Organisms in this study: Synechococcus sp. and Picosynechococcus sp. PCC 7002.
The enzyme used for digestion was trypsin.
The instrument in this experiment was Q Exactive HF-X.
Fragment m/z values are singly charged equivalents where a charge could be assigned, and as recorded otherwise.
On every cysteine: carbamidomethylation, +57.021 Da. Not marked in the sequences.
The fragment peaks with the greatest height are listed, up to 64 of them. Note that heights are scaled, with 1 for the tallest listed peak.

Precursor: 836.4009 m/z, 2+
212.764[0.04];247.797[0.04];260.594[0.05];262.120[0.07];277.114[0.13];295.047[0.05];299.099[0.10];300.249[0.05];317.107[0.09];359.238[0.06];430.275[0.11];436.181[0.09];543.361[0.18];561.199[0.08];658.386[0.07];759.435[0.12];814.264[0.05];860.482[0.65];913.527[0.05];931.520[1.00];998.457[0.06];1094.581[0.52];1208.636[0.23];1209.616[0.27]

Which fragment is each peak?
y3 +AIR (359.238), y4 +A (430.275), y5 +L (543.361), y6 +D (658.386), y7 +T (759.435), y8 +T (860.482), y9 +A (931.520), y10 +Y (1094.581), y11 +N (1208.636), b4 (317.107), b4-H2O (299.099), b6-NH3 (561.199), int(FN) (262.120)

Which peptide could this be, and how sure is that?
{"SDGGFNYATTDLAAIR": "firm, 99%"}

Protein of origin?
Arginine--tRNA ligase (argS, B1XPX8, Picosynechococcus sp.), residues 311 to 326 (shared; other genes: 1).

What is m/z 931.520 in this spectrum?
At m/z 931.520: y9, corresponding to the last 9 residues (ATTDLAAIR), charge 1+.